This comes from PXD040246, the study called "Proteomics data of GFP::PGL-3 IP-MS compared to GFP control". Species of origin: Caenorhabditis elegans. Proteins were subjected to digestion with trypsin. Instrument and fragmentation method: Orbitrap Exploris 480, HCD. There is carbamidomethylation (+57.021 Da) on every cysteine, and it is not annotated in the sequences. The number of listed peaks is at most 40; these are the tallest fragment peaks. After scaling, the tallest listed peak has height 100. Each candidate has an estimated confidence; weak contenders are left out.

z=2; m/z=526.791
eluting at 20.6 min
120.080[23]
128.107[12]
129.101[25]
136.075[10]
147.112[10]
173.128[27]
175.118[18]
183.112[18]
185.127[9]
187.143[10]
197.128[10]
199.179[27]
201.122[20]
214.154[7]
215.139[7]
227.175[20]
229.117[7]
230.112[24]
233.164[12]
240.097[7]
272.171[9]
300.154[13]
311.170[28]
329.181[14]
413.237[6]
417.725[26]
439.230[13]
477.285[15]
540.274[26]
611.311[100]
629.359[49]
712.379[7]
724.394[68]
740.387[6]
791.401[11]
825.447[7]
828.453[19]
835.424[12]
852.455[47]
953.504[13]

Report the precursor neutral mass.
Take the m/z, subtract 1.00728, multiply what remains by 2, and you get 1051.567 Da.

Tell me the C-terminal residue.
Arginine, R.

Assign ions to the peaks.
611.311: y5
724.394: y6
852.455: y7
311.170: b3-H2O
173.128: a2
417.725: y7-H2O 2+
540.274: y4
230.112: internal TQ
201.122: b2
183.112: b2-H2O
175.118: y1
329.181: b3
953.504: y8
439.230: y3
835.424: y7-NH3
136.075: immonium Y
185.127: internal IA

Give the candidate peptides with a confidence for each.
VTQIATYTR
Reliability: very high, 99%

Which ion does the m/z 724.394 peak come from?
m/z 724.394 is assigned as y6, that is, the last 6 residues (IATYTR), charge 1+.